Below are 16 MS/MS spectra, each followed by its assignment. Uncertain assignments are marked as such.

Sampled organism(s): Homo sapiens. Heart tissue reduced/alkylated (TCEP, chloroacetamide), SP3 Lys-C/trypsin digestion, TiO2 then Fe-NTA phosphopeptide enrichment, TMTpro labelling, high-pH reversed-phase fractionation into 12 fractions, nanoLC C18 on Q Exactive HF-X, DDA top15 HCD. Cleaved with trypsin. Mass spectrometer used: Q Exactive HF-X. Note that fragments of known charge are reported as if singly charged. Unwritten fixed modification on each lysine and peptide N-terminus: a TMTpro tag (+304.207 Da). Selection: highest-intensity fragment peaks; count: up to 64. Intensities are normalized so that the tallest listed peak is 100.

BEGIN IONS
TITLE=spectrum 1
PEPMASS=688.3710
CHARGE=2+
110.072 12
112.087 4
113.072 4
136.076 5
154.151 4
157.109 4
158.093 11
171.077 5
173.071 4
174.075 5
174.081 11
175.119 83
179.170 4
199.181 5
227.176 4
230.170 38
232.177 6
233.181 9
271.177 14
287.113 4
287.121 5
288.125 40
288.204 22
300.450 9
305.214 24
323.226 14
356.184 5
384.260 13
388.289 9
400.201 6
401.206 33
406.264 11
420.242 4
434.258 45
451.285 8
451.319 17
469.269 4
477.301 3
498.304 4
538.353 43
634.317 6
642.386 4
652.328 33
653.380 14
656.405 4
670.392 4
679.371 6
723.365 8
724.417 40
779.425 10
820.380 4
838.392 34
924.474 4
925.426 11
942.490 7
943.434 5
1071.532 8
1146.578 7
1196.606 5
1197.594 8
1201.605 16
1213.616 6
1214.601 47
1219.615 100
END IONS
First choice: no reliable match

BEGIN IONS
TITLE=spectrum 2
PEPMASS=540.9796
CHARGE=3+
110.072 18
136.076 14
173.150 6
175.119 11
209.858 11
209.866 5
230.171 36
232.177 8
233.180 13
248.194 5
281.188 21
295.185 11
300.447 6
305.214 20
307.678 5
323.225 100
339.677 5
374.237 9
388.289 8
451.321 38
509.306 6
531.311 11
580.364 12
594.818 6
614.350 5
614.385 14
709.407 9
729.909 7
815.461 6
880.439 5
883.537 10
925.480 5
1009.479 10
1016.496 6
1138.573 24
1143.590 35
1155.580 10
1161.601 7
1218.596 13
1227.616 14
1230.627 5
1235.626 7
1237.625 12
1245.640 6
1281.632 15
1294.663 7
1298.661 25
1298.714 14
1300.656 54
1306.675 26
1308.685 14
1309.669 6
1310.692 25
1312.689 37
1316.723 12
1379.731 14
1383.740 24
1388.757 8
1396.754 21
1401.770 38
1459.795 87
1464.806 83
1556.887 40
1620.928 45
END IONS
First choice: unknown

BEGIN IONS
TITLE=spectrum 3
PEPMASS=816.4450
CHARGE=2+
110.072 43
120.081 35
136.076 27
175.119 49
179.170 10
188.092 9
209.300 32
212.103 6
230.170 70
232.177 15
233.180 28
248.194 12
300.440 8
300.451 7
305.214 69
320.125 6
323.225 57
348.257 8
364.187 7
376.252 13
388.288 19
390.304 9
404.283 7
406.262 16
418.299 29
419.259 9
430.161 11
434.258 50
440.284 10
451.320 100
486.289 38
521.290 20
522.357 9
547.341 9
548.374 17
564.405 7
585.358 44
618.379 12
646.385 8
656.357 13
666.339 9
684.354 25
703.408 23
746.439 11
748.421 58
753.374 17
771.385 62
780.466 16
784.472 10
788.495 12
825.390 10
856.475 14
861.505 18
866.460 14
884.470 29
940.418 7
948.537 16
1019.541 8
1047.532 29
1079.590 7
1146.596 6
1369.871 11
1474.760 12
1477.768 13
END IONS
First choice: not identified

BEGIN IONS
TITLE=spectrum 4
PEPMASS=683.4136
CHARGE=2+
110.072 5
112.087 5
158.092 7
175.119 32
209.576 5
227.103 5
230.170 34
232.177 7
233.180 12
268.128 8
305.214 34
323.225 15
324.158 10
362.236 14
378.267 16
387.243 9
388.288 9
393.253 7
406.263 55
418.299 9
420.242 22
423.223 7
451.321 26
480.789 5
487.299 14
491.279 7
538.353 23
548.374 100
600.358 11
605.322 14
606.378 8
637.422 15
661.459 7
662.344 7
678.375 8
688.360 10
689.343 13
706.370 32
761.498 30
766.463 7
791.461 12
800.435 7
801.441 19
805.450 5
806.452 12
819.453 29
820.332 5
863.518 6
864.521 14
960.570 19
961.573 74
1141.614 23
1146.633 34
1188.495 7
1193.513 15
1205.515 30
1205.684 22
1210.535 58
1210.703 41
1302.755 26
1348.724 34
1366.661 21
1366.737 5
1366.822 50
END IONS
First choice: TPPEVSK (confidence 90%)
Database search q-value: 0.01
Peak annotations:
y1: 451.32
y2: 538.35
y3: 637.42
y4: 766.46
y5: 863.52
y6: 960.57
y6++: 480.79
b1: 406.26
a1: 378.27
intact tag: 305.21

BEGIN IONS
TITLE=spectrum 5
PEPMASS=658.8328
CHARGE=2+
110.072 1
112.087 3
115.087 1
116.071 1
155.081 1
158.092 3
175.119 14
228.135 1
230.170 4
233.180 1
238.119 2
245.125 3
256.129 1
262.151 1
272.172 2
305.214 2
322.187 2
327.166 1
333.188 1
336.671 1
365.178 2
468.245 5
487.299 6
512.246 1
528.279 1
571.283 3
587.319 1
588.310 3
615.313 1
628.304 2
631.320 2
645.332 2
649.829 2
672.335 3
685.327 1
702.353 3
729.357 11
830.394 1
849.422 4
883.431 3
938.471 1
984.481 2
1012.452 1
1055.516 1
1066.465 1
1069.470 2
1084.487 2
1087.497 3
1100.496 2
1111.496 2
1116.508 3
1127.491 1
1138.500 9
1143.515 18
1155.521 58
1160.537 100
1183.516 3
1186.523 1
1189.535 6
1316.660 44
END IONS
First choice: none found

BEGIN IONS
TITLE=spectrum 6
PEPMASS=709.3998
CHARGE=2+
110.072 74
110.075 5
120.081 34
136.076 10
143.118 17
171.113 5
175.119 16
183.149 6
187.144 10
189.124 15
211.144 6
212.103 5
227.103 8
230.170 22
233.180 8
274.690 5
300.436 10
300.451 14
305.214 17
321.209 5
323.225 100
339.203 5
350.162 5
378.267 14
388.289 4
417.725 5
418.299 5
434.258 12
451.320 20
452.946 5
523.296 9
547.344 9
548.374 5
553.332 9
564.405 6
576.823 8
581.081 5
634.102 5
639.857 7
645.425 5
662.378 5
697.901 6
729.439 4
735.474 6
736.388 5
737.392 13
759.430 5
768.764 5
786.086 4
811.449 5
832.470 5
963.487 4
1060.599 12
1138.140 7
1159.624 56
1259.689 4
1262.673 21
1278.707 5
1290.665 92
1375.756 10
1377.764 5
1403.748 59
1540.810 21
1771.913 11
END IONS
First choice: unknown

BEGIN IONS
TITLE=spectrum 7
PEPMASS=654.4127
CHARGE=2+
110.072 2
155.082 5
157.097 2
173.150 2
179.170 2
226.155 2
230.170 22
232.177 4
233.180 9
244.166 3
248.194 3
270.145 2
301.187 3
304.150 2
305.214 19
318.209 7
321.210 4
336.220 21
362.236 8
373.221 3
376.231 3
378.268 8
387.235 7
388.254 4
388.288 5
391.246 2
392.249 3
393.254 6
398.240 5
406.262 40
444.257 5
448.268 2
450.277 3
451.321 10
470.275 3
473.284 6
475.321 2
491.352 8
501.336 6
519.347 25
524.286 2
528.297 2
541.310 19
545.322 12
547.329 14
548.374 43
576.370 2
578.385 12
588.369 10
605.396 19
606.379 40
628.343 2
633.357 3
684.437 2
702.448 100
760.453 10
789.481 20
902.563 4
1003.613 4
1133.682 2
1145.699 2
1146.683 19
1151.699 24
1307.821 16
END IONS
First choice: TLSPGPK (confidence 90%); alternatively TISPGPK (confidence 5%)
Leucine and isoleucine cannot be told apart here.
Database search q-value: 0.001
Peak annotations (top candidate):
y1: 451.32
y2: 548.37
y3: 605.40
y4: 702.45
y5: 789.48
y6: 902.56
b1: 406.26
b2: 519.35
b3: 606.38
b5: 760.45
y4-H2O: 684.44
b2-H2O: 501.34
b3-H2O: 588.37
a1: 378.27
a2: 491.35
a3: 578.39
precursor: 1307.82
int PG: 155.08
intact tag: 305.21

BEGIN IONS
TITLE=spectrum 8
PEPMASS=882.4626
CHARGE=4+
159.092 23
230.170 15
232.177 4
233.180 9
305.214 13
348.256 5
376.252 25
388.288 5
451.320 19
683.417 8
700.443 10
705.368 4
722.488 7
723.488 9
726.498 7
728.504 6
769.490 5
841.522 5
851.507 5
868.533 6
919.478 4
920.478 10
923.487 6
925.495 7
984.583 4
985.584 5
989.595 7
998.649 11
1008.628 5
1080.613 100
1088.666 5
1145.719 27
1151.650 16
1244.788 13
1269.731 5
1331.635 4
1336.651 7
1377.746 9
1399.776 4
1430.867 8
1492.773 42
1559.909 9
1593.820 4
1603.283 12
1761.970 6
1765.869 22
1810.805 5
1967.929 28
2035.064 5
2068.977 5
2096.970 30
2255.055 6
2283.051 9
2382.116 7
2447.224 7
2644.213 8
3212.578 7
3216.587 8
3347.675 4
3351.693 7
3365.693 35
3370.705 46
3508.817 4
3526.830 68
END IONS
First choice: APARPAPDAPEDTGDSDEWVFDKK (confidence 99%)
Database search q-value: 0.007
Peak annotations:
y1: 451.32
y3: 998.65
y4: 1145.72
y5: 1244.79
y6: 1430.87
y7: 1559.91
y9: 1761.97
y12: 2035.06
y16: 2447.22
b1: 376.25
b4: 700.44
b6: 868.53
b8: 1080.61
b9: 1151.65
b11: 1377.75
b12: 1492.77
b13: 1593.82
b15: 1765.87
b17: 1967.93
b18: 2096.97
b19: 2283.05
b20: 2382.12
b22: 2644.21
b4-NH3: 683.42
b6-NH3: 851.51
a1: 348.26
a18: 2068.98
a19: 2255.06
precursor: 3526.83
W immonium: 159.09
intact tag: 305.21

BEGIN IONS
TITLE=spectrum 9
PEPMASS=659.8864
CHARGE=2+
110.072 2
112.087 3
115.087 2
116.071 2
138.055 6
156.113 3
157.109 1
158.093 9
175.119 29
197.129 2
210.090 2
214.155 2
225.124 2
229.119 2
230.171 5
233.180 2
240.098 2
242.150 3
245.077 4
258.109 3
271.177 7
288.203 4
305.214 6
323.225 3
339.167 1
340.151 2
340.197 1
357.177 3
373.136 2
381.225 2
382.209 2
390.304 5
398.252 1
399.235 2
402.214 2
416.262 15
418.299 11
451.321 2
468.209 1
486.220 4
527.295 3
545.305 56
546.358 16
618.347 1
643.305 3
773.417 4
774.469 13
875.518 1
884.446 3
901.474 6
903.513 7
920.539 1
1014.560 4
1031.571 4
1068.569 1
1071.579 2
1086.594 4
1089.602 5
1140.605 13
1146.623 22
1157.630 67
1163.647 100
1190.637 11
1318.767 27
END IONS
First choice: LQIDEQLR (confidence 90%)
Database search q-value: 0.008
Peak annotations:
y1: 175.12
y2: 288.20
y3: 416.26
y4: 545.31
y6: 773.42
y7: 901.47
b1: 418.30
b2: 546.36
b4: 774.47
b5: 903.51
b6: 1031.57
y1-H2O: 157.11
y1-NH3: 158.09
y2-NH3: 271.18
y3-H2O: 398.25
y3-NH3: 399.24
y4-H2O: 527.30
y5-NH3: 643.31
y7-NH3: 884.45
a1: 390.30
a5: 875.52
precursor: 1318.77
int QID: 357.18
int DEQ: 373.14
int QIDE: 486.22
R-NH3 immonium: 112.09
intact tag: 305.21

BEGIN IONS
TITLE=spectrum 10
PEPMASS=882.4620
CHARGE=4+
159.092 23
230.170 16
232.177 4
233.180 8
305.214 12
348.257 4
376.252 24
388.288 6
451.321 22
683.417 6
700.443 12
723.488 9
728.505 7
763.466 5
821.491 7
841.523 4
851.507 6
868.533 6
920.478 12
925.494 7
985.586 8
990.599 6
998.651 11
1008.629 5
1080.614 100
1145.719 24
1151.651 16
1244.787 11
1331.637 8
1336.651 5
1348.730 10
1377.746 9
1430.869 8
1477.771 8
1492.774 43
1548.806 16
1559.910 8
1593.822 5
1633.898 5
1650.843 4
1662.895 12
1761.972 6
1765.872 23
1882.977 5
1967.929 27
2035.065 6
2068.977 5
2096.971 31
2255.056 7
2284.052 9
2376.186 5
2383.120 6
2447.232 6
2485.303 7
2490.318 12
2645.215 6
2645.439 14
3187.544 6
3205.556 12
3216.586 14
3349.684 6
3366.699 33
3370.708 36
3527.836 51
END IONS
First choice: APARPAPDAPEDTGDSDEWVFDKK (confidence 99%)
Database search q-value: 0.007
Peak annotations:
y1: 451.32
y3: 998.65
y4: 1145.72
y5: 1244.79
y6: 1430.87
y7: 1559.91
y9: 1761.97
y12: 2035.07
y15: 2376.19
y16: 2447.23
b1: 376.25
b4: 700.44
b6: 868.53
b8: 1080.61
b9: 1151.65
b11: 1377.75
b12: 1492.77
b13: 1593.82
b14: 1650.84
b15: 1765.87
b17: 1967.93
b18: 2096.97
b4-NH3: 683.42
b6-NH3: 851.51
a1: 348.26
a18: 2068.98
W immonium: 159.09
intact tag: 305.21

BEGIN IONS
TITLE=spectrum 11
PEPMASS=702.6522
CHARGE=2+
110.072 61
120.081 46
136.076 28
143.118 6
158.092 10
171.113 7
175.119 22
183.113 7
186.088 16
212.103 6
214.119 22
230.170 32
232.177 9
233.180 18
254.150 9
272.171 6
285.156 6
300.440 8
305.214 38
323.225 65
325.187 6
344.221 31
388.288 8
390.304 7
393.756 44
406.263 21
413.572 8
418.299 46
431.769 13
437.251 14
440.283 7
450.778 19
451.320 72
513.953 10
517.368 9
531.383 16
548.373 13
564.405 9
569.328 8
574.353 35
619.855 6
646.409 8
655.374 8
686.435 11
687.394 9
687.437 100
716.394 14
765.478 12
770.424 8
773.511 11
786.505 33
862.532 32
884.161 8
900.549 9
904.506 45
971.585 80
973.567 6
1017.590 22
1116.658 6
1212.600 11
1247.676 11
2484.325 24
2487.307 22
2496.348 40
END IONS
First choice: no reliable match

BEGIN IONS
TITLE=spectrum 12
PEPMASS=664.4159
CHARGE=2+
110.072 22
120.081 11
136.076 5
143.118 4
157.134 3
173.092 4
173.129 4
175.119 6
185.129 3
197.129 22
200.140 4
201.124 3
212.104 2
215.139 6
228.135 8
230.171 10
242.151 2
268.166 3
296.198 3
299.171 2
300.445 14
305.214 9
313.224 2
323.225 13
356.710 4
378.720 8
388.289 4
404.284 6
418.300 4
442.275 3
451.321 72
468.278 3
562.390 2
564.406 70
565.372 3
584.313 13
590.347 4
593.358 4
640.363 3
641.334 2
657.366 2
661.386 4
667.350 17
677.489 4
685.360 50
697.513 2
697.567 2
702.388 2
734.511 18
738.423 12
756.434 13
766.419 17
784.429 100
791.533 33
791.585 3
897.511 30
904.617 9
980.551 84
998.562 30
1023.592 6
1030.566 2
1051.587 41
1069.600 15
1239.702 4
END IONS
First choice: unidentified

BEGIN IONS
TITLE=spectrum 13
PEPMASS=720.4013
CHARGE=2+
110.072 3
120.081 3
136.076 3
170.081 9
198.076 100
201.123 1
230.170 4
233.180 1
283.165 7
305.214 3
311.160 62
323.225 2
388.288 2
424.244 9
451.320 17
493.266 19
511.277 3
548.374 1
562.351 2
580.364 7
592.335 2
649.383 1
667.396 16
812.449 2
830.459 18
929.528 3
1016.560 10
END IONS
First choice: no confident match

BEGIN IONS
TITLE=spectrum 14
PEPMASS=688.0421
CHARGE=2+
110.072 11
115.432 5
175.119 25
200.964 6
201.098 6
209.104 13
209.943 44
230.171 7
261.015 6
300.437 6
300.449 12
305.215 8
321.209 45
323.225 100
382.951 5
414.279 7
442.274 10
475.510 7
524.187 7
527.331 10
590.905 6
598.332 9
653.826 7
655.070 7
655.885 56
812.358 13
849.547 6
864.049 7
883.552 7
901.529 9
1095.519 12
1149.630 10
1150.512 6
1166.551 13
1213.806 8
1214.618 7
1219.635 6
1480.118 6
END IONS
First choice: no reliable match

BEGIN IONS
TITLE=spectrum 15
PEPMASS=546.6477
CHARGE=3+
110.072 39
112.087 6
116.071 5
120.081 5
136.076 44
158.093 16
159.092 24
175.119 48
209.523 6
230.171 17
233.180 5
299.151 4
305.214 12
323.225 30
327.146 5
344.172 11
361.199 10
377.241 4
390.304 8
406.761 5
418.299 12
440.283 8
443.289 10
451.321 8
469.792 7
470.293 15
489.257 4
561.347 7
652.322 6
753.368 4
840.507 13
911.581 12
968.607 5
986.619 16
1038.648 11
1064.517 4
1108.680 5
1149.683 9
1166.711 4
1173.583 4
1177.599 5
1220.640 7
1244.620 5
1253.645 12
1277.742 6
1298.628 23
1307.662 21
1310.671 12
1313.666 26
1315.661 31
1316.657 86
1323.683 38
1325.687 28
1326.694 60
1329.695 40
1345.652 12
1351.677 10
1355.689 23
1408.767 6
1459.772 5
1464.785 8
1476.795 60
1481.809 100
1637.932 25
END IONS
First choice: no confident match

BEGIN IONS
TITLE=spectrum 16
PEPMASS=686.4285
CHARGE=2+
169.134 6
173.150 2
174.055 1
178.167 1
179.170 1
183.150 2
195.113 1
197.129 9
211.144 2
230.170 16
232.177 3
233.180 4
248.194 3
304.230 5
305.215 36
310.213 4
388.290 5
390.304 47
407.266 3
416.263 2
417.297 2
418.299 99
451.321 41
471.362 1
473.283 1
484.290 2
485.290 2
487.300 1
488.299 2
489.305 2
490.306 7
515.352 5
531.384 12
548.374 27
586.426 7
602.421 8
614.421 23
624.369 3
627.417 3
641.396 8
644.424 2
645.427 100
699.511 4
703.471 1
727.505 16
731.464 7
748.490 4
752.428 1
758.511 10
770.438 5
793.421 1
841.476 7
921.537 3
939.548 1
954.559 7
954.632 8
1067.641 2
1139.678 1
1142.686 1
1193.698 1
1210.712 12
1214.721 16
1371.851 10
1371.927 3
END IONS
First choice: unassigned